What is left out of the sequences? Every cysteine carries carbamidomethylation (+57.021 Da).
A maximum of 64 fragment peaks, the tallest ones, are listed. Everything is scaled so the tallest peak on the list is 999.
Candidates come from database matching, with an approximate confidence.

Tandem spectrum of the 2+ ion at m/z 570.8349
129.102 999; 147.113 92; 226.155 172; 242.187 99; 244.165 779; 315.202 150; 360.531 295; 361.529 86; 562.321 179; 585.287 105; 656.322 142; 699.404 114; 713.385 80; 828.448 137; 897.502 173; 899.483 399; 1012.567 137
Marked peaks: y1+ +K = 147.113 | y2+ +P = 244.165 | y3+ +A = 315.202 | y7+ = 699.404 | y8+ +E = 828.448 | y9+ +A = 899.483 | y10+ +L = 1012.567 | b2+ +KL = 242.187 | b7+ = 713.385 | b9+ +LA = 897.502 | y1-H2O+ = 129.102 | y2-H2O+ = 226.155 | prec-NH3++ = 562.321
Putative peptide: KLAEAEALAPK (0.75) or KLAEAEAIAPK (0.25)
Neutral mass: 1139.655 Da

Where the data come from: Experimental condition: material: biological traces on historical clothing; extract: SDS-PAGE single band, trypsin digest. The enzyme used for digestion was trypsin. Acquisition instrument: Orbitrap Astral.